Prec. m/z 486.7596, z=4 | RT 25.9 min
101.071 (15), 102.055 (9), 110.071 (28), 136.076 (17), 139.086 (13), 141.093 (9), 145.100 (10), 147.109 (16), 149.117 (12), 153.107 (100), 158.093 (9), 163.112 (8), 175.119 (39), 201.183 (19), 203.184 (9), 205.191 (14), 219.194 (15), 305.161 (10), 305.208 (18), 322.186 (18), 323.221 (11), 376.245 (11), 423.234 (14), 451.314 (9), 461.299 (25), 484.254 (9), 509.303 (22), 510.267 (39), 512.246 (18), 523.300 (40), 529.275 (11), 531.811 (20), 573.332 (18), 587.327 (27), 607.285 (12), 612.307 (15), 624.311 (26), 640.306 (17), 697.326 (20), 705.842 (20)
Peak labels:
imm. Q 101.071
imm. E 102.055
y(1)-NH3 158.093
y(1) 175.119
y(2)-NH3 305.161
y(2) 322.186
y(3) 423.234
y(4) 510.267
internal PREE 512.246
b(6)^2 523.300
b(7)^2 587.327
y(5)-NH3 607.285
y(5) 624.311
internal PREEQ 640.306
y(11)-NH3^2 697.326
y(11)^2 705.842
Top candidate: TK(itraq8)PREEQFNSTFR
How sure: 99%
Other possibilities: -
PTMs: an iTRAQ 8-plex tag on K2; Elemental formula: C78[13C]7H134N25[15N]O26; Calculated monoisotopic mass: 1943.0168 Da; Intensity explained: 43%; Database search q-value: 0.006; Neutral mass: 1943.009 Da

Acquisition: The sample is from Capra hircus. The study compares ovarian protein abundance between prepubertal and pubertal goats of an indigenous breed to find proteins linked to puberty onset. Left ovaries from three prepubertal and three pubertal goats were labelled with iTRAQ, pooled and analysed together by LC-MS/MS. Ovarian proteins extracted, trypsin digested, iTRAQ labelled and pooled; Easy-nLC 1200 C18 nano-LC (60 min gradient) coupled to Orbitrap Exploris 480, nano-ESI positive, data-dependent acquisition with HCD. Conditions of this sample: strain: Anhui white goat; material: ovary; itraq mix: prepubertal and pubertal ovaries. Peptides were generated by digestion with trypsin.